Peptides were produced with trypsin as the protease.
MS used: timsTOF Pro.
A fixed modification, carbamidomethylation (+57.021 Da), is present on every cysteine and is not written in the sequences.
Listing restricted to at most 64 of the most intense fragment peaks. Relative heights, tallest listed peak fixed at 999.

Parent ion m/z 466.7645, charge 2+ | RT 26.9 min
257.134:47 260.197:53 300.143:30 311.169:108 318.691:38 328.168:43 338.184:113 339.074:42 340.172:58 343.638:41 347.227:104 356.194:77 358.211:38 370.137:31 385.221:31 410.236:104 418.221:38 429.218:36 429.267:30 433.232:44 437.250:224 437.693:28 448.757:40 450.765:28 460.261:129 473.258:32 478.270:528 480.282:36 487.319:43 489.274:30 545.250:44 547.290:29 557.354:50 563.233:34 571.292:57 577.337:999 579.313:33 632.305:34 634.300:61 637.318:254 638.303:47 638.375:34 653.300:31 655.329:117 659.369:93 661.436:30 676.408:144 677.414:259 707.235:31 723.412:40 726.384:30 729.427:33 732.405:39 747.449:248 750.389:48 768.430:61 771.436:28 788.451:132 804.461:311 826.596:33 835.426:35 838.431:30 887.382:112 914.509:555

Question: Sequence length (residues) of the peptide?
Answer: Number of residues: 9.

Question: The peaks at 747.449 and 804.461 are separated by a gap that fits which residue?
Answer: It works out to 57.012, which fits glycine (G) (residue mass 57.021).

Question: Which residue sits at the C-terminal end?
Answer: That is lysine (K).

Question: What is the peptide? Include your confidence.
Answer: QGAVVMSLK
ID confidence: 0.99

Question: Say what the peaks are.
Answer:
y2	260.197
b4-H2O	338.184
y3	347.227
b4	356.194
b5-H2O	437.250
y4-H2O	460.261
y4	478.270
y5	577.337
b7-H2O	655.329
y6	676.408
y7-H2O	729.427
y7	747.449
y8	804.461

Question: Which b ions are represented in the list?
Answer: b4.